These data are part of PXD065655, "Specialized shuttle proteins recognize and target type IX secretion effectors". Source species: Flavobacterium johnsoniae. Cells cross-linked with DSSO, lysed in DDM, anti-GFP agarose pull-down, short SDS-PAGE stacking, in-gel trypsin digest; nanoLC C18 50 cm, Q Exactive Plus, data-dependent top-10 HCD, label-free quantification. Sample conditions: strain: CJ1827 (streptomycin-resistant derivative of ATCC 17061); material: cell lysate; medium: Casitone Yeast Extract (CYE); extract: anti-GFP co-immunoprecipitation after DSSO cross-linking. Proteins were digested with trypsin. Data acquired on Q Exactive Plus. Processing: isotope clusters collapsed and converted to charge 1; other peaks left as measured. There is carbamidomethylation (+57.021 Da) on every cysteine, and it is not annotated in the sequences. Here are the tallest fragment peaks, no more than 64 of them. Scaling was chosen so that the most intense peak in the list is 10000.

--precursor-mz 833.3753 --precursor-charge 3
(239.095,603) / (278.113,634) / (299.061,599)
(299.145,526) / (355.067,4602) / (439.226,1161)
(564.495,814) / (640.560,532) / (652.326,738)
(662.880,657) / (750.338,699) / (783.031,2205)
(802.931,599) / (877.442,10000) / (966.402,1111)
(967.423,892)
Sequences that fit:
* [+42.0106]-VHDINESEYNSYQPQSGDVFK: very weak
Precursor neutral mass: 2497.104 Da
Explained peaks: 278.113 (internal-YN) | 439.226 (y8^2) | 652.326 (y6) | 750.338 (b6) | 877.442 (y8) | 966.402 (b8) | 967.423 (b16^2)